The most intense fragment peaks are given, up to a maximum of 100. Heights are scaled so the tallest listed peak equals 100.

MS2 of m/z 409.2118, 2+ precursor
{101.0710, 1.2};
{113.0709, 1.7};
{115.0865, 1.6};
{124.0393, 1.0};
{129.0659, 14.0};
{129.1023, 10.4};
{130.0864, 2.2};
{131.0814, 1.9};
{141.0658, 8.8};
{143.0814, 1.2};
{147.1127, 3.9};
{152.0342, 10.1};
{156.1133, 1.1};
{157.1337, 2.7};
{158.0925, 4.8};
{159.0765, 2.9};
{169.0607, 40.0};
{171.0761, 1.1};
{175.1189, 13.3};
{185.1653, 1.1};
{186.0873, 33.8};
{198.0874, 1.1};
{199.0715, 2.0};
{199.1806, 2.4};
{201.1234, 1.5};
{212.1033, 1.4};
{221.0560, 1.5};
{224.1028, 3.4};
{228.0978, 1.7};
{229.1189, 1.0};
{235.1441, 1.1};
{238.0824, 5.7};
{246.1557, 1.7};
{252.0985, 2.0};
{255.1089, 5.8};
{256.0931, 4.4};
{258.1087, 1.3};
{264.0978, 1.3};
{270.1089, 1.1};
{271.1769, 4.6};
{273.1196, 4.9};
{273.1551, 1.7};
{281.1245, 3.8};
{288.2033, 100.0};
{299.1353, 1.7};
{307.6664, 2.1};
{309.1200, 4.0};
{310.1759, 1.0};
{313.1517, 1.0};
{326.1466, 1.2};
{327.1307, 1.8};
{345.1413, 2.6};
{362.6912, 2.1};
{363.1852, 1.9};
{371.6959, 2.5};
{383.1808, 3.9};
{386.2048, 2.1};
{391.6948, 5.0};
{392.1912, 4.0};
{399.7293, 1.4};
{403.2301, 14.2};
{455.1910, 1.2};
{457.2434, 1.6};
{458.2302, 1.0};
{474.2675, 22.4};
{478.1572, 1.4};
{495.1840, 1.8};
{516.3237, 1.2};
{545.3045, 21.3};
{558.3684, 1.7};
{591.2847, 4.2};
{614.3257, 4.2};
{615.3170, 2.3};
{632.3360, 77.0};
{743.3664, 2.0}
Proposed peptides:
1) GQSAADLR (99%)
PTMs: none; Molecular formula: C32H56N12O13; Precursor mass error: +0.1 ppm; Cleavages seen: 6 of 7; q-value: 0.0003; Neutral mass: 816.409 Da
Labelled peaks:
  175.1189 y1
  288.2033 y2
  403.2301 y3
  474.2675 y4
  545.3045 y5
  273.1551 y5++
  632.3360 y6
  186.0873 b2
  273.1196 b3
  271.1769 y2-NH3
  386.2048 y3-NH3
  457.2434 y4-NH3
  614.3257 y6-H2O
  307.6664 y6-H2O++
  743.3664 y7-NH3
  371.6959 y7-H2O++
  169.0607 b2-NH3
  255.1089 b3-H2O
  256.0931 b3-NH3
  326.1466 b4-H2O
  327.1307 b4-NH3
  158.0925 a2
  115.0865 int AA-CO
  131.0814 int SA-CO
  141.0658 int SA-H2O
  143.0814 int AA
  159.0765 int SA
  201.1234 int DL-CO
  229.1189 int DL
  258.1087 int AAD
  345.1413 int SAAD
  101.0710 Q immonium

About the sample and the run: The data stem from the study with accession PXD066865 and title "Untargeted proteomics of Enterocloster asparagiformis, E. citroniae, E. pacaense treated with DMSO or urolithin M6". Study of urolithin metabolism by gut Enterocloster species. Cultures of E. asparagiformis, E. citroniae and E. pacaense were treated with urolithin M6 or DMSO vehicle, and untargeted proteomics was used to find proteins induced by the urolithin, leading to a 10-hydroxy urolithin dehydroxylase operon (uxd). The sample: material: cell lysate; treatment: vehicle (DMSO); time: 4 h. Enzyme used for proteolysis: trypsin. Instrument used: Orbitrap Fusion.